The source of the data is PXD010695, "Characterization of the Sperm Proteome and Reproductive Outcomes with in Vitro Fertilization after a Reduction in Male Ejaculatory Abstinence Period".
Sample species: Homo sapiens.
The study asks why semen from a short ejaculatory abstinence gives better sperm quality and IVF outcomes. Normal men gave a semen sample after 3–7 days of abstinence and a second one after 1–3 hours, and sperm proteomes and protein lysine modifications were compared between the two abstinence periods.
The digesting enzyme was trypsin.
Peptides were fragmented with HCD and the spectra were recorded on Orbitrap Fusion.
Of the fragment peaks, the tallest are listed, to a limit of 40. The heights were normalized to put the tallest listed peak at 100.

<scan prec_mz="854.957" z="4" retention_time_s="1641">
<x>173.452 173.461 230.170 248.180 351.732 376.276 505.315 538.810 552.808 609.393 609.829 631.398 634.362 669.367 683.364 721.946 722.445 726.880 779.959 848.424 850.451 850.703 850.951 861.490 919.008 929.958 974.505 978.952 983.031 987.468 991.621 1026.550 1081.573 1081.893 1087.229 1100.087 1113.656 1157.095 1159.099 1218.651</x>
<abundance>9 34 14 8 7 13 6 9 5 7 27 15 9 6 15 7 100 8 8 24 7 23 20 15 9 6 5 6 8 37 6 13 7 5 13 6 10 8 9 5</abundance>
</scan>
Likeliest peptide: [TMT6plex]-K[TMT6plex]DESWNFSQDYDPELIK[TMT6plex]EEK[TMT6plex] - 0.99
Mods: a TMT 6/10/11-plex tag on the N-terminus, a TMT 6/10/11-plex tag on K1, a TMT 6/10/11-plex tag on K17 and a TMT 6/10/11-plex tag on K20; Molecular formula: C143[13C]16H242N30[15N]4O48; Intensity explained: 75%; Cleavages seen: 14 of 19; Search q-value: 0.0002; Protein: Dynein regulatory complex protein 11 (IQCA1, Q86XH1); Observed mass: 3415.799 Da; Stretches of unproven order: K1-D2, E3-W5, P13-E14
What each peak is:
376.276 → y1 +K[TMT6plex]
505.315 → y2 +E
634.362 → y3 +E
991.621 → y4 +K[TMT6plex]
609.393 → y6²⁺ +LI
722.445 → y8²⁺ +PE
779.959 → y9²⁺ +D
861.490 → y10²⁺ +Y
919.008 → y11²⁺ +D
983.031 → y12²⁺ +Q
1026.550 → y13²⁺ +S
1100.087 → y14²⁺ +F
1157.095 → y15²⁺ +N
351.732 → b2²⁺ +[TMT6plex]-K[TMT6plex]D
552.808 → b5²⁺ +ESW
1218.651 → b6 +N
609.829 → b6²⁺
683.364 → b7²⁺ +F
726.880 → b8²⁺ +S
848.424 → b10²⁺ +QD
929.958 → b11²⁺ +Y
987.468 → b12²⁺ +D
978.952 → b12-NH3²⁺
850.451 → prec-H2O⁴⁺
850.703 → prec-NH3⁴⁺
230.170 → intact tag
850.951 → prec-NH3⁴⁺+i